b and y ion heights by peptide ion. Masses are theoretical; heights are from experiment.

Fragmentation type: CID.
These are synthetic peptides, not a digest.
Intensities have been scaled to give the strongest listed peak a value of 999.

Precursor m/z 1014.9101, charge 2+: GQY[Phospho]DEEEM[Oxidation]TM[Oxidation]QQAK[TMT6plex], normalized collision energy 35
[376.276,649] y(1);
[429.117,120] b(3);
[447.313,529] y(2);
[544.144,210] b(4);
[549.778,20] y(7)++;
[575.371,390] y(3);
[673.187,230] b(5);
[678.820,20] y(9)++;
[703.430,869] y(4);
[743.342,30] y(10)++;
[800.855,30] y(11)++;
[802.229,280] b(6);
[850.465,460] y(5);
[922.370,150] y(12)++;
[931.272,370] b(7);
[951.513,999] y(6);
[986.399,90] y(13)++;
[1078.307,290] b(8);
[1098.548,619] y(7);
[1179.355,160] b(9);
[1227.591,679] y(8);
[1326.390,190] b(10);
[1356.634,280] y(9);
[1454.449,130] b(11);
[1485.676,270] y(10);
[1582.507,130] b(12);
[1600.703,140] y(11);
[1653.544,210] b(13)

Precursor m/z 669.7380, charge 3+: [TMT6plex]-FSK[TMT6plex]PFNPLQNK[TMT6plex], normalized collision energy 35
[376.276,130] y(1);
[377.239,50] b(1);
[411.268,160] b(3)++;
[414.761,70] y(5)++;
[464.271,20] b(2);
[490.319,180] y(2);
[533.328,130] b(5)++;
[590.350,999] b(6)++;
[593.843,30] y(8)++;
[618.377,310] y(3);
[638.876,170] b(7)++;
[695.418,350] b(8)++;
[731.461,50] y(4);
[759.448,200] b(9)++;
[772.472,50] y(9)++;
[816.469,180] b(10)++;
[821.529,60] b(3);
[828.514,320] y(5);
[918.581,40] b(4);
[942.557,70] y(6);
[1065.650,10] b(5);
[1179.693,80] b(6);
[1186.678,70] y(8)

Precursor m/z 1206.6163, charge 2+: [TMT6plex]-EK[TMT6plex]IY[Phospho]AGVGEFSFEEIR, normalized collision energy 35
[359.213,40] b(1);
[417.246,80] y(3);
[546.288,70] y(4);
[557.264,20] y(9)++;
[606.798,10] y(10)++;
[635.309,20] y(11)++;
[670.828,10] y(12)++;
[678.870,10] b(8)++;
[693.357,80] y(5);
[716.471,260] b(2);
[743.391,60] b(9)++;
[780.389,180] y(6);
[792.343,30] y(13)++;
[816.926,30] b(10)++;
[829.555,250] b(3);
[848.885,30] y(14)++;
[860.442,50] b(11)++;
[927.457,380] y(7);
[933.976,30] b(12)++;
[998.497,60] b(13)++;
[1027.514,420] y(15)++;
[1056.500,50] y(8);
[1063.018,50] b(14)++;
[1072.584,190] b(4);
[1113.521,350] y(9);
[1119.560,260] b(15)++;
[1143.622,999] b(5);
[1212.589,50] y(10);
[1269.611,150] y(11);
[1299.711,150] b(7);
[1340.648,110] y(12);
[1356.733,70] b(8);
[1485.776,260] b(9);
[1583.678,160] y(13);
[1632.844,80] b(10);
[1696.762,100] y(14);
[1866.944,10] b(12);
[1995.987,50] b(13)

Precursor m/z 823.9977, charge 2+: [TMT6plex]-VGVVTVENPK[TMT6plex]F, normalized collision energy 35
[329.239,220] b(1);
[386.260,410] b(2);
[485.328,659] b(3);
[523.344,50] y(2);
[584.397,559] b(4);
[620.397,889] y(3);
[685.445,360] b(5);
[734.440,569] y(4);
[741.458,999] b(10)++;
[784.513,290] b(6);
[863.482,490] y(5);
[913.556,529] b(7);
[962.551,220] y(6);
[1027.599,539] b(8);
[1063.599,709] y(7);
[1124.651,10] b(9);
[1162.667,539] y(8);
[1261.735,50] y(9);
[1318.757,360] y(10)

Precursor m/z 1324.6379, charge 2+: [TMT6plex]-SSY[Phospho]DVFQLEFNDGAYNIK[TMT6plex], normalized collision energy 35
[376.276,130] y(1);
[489.360,50] y(2);
[603.403,140] y(3);
[635.835,10] y(9)++;
[647.264,20] b(3);
[700.356,20] y(10)++;
[756.898,10] y(11)++;
[762.291,320] b(4);
[766.466,140] y(4);
[820.928,40] y(12)++;
[837.503,40] y(5);
[861.359,230] b(5);
[894.525,999] y(6);
[943.996,10] y(14)++;
[1008.428,220] b(6);
[1009.552,150] y(7);
[1123.594,260] y(8);
[1136.486,310] b(7);
[1166.540,80] y(17)++;
[1249.570,380] b(8);
[1270.663,669] y(9);
[1378.613,280] b(9);
[1399.706,260] y(10);
[1512.790,220] y(11);
[1525.681,150] b(10);
[1639.724,70] b(11);
[1640.848,160] y(12);
[1754.751,460] b(12);
[1787.917,160] y(13);
[1811.773,30] b(13);
[1882.810,70] b(14);
[1886.985,120] y(14)

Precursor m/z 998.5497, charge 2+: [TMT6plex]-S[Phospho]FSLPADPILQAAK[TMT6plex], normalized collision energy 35
[376.276,40] y(1);
[397.169,30] b(1);
[447.313,50] y(2);
[518.350,50] y(3);
[544.237,10] b(2);
[631.269,20] b(3);
[646.409,140] y(4);
[726.935,90] y(12)++;
[744.353,100] b(4);
[759.493,70] y(5);
[872.577,10] y(6);
[912.443,60] b(6);
[969.629,999] y(7);
[1027.470,390] b(7);
[1084.656,70] y(8);
[1155.693,20] y(9);
[1237.607,20] b(9);
[1252.746,669] y(10);
[1350.691,20] b(10);
[1365.830,70] y(11);
[1452.862,40] y(12);
[1478.749,10] b(11);
[1599.931,30] y(13);
[1620.824,20] b(13)

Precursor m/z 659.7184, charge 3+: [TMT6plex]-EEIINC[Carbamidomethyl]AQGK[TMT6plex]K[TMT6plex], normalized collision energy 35
[359.213,269] b(1);
[367.270,77] y(2)++;
[376.276,307] y(1);
[395.781,230] y(3)++;
[459.810,307] y(4)++;
[488.255,615] b(2);
[495.329,77] y(5)++;
[575.344,346] y(6)++;
[601.339,538] b(3);
[632.366,653] y(7)++;
[688.908,577] y(8)++;
[714.424,577] b(4);
[733.534,77] y(2);
[745.450,692] y(9)++;
[790.555,423] y(3);
[801.440,615] b(10)++;
[809.971,999] y(10)++;
[828.466,269] b(5);
[918.614,192] y(4);
[988.497,115] b(6);
[989.651,230] y(5);
[1059.534,115] b(7);
[1187.593,77] b(8);
[1244.614,38] b(9);
[1263.724,38] y(7)

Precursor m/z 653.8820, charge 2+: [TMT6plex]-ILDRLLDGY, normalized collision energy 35
[343.254,40] b(1);
[364.237,50] b(4)++;
[420.779,20] b(5)++;
[456.338,30] b(2);
[477.321,50] b(6)++;
[534.834,999] b(7)++;
[563.345,50] b(8)++;
[571.365,190] b(3);
[736.399,150] y(6);
[851.426,20] y(7);
[964.510,70] y(8)